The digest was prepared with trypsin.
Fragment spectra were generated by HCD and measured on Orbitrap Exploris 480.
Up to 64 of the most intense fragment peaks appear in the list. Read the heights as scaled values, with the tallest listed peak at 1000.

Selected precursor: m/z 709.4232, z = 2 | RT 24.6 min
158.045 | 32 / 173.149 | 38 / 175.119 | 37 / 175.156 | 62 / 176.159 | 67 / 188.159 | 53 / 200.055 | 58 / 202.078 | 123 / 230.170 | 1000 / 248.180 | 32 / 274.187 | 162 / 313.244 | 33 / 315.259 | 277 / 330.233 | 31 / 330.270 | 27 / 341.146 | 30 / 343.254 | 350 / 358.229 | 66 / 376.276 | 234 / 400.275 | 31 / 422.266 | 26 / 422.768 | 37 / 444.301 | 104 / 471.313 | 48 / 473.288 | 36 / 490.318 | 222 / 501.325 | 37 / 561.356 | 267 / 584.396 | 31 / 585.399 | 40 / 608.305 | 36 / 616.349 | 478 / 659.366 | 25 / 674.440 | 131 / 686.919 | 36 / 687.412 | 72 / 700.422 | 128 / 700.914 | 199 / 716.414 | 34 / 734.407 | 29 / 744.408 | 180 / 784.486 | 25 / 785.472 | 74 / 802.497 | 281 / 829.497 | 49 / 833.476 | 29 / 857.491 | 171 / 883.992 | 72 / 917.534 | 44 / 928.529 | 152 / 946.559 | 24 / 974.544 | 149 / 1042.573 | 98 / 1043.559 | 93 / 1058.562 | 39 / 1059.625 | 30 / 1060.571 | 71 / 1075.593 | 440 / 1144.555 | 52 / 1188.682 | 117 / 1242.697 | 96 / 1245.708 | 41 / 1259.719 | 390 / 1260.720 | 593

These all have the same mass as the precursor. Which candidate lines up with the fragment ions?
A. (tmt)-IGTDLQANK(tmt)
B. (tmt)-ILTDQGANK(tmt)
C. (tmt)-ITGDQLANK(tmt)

C, (tmt)-ITGDQLANK(tmt).

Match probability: 99%
Peak assignments:
230.170 → whole tag
315.259 → a1
343.254 → b1
376.276 → y1
444.301 → b2
473.288 → y2-NH3
490.318 → y2
501.325 → b3
561.356 → y3
616.349 → b4
674.440 → y4
700.422 → p-H2O^2
700.914 → p-NH3^2
716.414 → a5
744.408 → b5
785.472 → y5-NH3
802.497 → y5
829.497 → a6
857.491 → b6
928.529 → b7
974.544 → y7
1042.573 → b8
1058.562 → y8-NH3
1075.593 → y8